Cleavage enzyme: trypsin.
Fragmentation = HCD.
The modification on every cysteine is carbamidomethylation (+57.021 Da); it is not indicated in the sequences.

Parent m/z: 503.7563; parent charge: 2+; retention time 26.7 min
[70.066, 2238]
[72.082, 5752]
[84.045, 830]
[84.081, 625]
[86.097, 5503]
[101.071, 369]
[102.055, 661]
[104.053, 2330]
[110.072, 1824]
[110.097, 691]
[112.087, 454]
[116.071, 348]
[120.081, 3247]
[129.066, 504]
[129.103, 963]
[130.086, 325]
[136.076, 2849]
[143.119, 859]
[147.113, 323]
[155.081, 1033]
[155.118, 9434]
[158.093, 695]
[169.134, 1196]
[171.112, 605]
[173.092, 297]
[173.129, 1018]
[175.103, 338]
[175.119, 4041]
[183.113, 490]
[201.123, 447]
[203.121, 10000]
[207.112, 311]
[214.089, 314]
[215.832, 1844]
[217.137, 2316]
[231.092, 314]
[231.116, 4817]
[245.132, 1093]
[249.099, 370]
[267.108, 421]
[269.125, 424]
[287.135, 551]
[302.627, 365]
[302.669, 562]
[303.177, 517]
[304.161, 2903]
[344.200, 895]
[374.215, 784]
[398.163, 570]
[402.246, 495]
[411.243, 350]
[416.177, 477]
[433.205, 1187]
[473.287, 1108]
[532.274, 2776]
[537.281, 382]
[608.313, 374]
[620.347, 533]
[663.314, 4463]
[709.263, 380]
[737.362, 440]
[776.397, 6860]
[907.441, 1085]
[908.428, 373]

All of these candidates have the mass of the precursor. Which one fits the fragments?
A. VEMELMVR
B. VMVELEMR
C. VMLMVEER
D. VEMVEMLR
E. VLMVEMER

C - VMLMVEER.

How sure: secure, 99%
Peak assignments:
m/z 203.12: a(2)
m/z 776.40: y(6)
m/z 72.08: immonium V
m/z 86.10: immonium L/I
m/z 231.12: b(2)
m/z 663.31: y(5)
m/z 175.12: y(1)
m/z 304.16: y(2)
m/z 532.27: y(4)
m/z 104.05: immonium M
m/z 217.14: internal ML-CO
m/z 433.21: y(3)
m/z 245.13: internal ML
m/z 907.44: y(7)
m/z 344.20: b(3)
m/z 84.05: immonium E-H2O
m/z 158.09: y(1)-NH3
m/z 102.06: immonium E
m/z 287.14: y(2)-NH3
m/z 416.18: y(3)-NH3
m/z 112.09: immonium R-NH3